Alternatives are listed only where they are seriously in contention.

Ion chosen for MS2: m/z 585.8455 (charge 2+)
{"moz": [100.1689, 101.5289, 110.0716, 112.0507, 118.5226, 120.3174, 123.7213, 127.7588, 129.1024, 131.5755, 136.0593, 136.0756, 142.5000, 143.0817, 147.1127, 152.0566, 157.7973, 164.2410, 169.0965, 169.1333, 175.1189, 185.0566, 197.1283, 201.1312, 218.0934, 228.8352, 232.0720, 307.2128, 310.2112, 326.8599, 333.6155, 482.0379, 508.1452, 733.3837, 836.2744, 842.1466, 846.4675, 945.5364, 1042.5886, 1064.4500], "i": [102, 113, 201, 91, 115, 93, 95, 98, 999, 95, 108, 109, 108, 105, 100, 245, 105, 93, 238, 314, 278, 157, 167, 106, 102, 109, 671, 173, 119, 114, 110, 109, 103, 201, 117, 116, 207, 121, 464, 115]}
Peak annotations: 175.12 y(1) +R | 733.38 y(6) | 846.47 y(7) +L | 945.54 y(8) +V | 1042.59 y(9) +P | 307.21 b(3)-H2O | 310.21 int PVL
Leading candidate: KPVLTSQLER
Probability: 99%
Mods: none
Precursor mass error: -0.3 ppm
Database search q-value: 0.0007
From protein: Aldehyde dehydrogenase family 16 member A1 (Aldh16a1, Q571I9)
Residues: 603-612
Measured neutral mass: 1169.676 Da
Order not fixed by the main ion series: T5-E9

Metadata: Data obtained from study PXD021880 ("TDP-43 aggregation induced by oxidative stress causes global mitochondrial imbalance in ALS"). Sample organism: Mus musculus. Proteolysis: trypsin. Measurements were performed with Q Exactive HF as the instrument. The software merged each recognised isotope cluster into one peak at charge 1.